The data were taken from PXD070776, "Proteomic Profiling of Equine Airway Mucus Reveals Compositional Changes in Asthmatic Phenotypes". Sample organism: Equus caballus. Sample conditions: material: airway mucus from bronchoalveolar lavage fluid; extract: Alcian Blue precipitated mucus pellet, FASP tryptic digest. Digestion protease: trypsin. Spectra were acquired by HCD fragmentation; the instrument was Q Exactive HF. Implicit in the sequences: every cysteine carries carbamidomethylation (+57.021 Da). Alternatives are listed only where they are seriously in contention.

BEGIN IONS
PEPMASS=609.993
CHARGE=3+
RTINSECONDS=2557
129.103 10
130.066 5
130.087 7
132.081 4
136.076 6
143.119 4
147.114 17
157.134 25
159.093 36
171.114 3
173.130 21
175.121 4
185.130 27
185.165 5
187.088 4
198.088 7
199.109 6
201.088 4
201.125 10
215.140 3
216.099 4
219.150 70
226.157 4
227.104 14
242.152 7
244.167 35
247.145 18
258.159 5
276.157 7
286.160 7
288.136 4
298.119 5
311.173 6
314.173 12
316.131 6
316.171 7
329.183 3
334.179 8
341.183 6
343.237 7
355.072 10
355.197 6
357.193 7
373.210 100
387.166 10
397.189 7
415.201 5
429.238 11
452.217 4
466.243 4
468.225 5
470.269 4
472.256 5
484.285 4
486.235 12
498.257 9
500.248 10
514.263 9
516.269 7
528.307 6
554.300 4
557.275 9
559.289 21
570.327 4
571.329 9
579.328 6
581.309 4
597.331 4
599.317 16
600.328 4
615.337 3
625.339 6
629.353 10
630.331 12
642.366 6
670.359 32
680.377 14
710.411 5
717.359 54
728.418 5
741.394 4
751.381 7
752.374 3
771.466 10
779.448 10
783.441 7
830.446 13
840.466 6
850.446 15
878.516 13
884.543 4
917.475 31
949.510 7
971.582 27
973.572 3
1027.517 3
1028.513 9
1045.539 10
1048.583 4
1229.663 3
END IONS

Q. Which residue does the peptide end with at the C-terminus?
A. Lysine, K.

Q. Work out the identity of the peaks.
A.
y1-H2O: 129.103
y2-NH3 2+: 130.066
y1-NH3: 130.087
int. VA-CO: 143.119
y1: 147.114
a2: 157.134
imm(W): 159.093
int. VA: 171.114
int. SI-CO: 173.130
b2: 185.130
int. QS-H2O: 198.088
int. PE-CO: 199.109
int. AE: 201.088
int. SI: 201.125
int. QS: 216.099
int. PE: 227.104
int. IQ: 242.152
y2: 276.157
int. EW-CO: 288.136
int. EW-H2O: 298.119
int. IQS-H2O: 311.173
b3: 314.173
int. EW: 316.131
int. IQS: 329.183
y3-H2O: 355.197
int. WVA: 357.193
y3: 373.210
int. AEW: 387.166
int. EWV-H2O: 397.189
int. EWV: 415.201
a4: 472.256
int. AEWV: 486.235
b4: 500.248
y9-H2O 2+: 514.263
y4: 559.289
a5: 571.329
b5-H2O: 581.309
b5: 599.317
y11 2+: 615.337
y5: 630.331
a6: 642.366
b6: 670.359
y6: 717.359
b7: 783.441
y7: 830.446
y8: 917.475
y9-H2O: 1027.517
y9-NH3: 1028.513
y9: 1045.539
y11: 1229.663

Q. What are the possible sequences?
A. LAEWVAIQSISAWPEK
Estimated confidence: highly likely, 90%
Another precursor seems to contribute: FVSISDLLVPK (2+, m/z 609.36): y2 244.167, b2 247.145, b3 334.179, y3 343.237, y7 771.466, y9 971.582